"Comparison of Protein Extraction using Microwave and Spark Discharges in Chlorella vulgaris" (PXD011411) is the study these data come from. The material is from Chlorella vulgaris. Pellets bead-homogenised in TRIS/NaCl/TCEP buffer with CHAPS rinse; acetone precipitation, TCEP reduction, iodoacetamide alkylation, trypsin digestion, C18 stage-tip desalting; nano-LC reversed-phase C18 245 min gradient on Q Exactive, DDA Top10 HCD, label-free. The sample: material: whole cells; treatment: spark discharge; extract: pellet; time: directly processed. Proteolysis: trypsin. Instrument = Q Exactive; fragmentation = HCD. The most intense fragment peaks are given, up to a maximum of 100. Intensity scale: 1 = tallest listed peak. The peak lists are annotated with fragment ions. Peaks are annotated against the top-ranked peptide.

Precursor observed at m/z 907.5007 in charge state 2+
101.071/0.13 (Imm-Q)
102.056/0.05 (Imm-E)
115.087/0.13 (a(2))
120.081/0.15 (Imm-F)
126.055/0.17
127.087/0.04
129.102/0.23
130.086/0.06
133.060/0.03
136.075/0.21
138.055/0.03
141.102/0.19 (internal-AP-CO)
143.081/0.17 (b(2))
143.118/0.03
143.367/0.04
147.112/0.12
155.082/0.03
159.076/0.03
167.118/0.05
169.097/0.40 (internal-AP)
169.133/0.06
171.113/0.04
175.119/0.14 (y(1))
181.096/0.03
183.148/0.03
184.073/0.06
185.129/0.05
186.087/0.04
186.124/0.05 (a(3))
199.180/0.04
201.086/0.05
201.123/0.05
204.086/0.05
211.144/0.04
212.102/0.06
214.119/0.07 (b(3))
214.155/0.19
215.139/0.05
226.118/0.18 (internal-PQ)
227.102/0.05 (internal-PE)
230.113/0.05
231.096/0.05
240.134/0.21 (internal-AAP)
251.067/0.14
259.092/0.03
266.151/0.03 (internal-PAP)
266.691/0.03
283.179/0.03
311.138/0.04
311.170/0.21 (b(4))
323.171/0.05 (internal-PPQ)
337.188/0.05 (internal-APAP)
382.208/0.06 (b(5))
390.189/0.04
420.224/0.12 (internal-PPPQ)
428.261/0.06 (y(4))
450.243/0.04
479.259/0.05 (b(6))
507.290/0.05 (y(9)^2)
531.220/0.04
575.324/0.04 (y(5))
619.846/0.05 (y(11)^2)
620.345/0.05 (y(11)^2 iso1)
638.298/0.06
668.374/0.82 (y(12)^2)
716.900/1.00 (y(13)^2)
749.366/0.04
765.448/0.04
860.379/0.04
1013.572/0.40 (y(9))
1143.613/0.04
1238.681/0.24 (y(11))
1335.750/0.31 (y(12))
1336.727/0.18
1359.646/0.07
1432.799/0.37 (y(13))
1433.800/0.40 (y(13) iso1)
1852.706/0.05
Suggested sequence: AAAPAPPPQPEVLFPVGR
Reliability: 99%
Molecular formula: C85H132N22O22
Monoisotopic mass: 1812.9887 Da
Error: -1.0 ppm
Bonds covered: 10 of 17
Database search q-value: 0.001
From protein: Uncharacterized protein (D9Q98_001716, A0A9D4Z086)
Species: Chlorella vulgaris
Observed mass: 1812.987 Da
Order not fixed by the main ion series: P8-Q9, P10-L13, P15-G17